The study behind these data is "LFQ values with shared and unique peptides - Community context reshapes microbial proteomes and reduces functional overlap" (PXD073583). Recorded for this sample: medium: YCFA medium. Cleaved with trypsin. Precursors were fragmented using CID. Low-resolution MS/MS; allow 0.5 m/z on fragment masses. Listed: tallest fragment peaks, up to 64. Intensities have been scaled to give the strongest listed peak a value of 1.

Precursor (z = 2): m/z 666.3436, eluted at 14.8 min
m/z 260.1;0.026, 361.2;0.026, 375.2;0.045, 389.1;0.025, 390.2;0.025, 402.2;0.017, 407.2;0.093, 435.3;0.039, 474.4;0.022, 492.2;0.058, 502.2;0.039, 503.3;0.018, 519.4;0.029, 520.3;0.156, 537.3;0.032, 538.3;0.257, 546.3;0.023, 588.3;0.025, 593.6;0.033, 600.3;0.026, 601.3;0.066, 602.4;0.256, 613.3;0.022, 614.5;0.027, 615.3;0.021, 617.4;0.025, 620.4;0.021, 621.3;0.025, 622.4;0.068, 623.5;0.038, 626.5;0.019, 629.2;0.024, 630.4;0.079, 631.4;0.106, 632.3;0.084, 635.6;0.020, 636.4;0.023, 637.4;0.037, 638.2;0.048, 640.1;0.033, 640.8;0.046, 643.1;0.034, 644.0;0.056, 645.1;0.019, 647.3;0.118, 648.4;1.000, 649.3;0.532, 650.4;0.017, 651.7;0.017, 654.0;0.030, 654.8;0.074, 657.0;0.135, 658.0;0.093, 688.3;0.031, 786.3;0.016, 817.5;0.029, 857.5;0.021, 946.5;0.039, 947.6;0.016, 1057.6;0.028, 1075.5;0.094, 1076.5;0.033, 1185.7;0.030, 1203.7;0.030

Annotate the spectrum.
538.3 is y10^2, 602.4 is y11^2, 657.0 is parent-18^2, 1075.5 is y10, 946.5 is y9, 1076.5 is y10+i, 688.3 is y7, 1203.7 is y11, 817.5 is y8, 1057.6 is y10-18, 600.3 is y6-17, 617.4 is y6, 546.3 is y5, 857.5 is b8, 947.6 is y9+i

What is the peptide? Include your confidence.
KKEEEAAAQAEK
Conf.: very high

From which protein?
SseB protein N-terminal domain-containing protein (SAMN02745229_03530, A0A1M6DHJ7, Butyrivibrio fibrisolvens), residues 12 to 23.

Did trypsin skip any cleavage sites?
2, located after K1 and K2.

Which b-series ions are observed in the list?
b8.

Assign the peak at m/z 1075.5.
For m/z 1075.5, the assignment is y10: the last 10 residues (EEEAAAQAEK), charge 1+.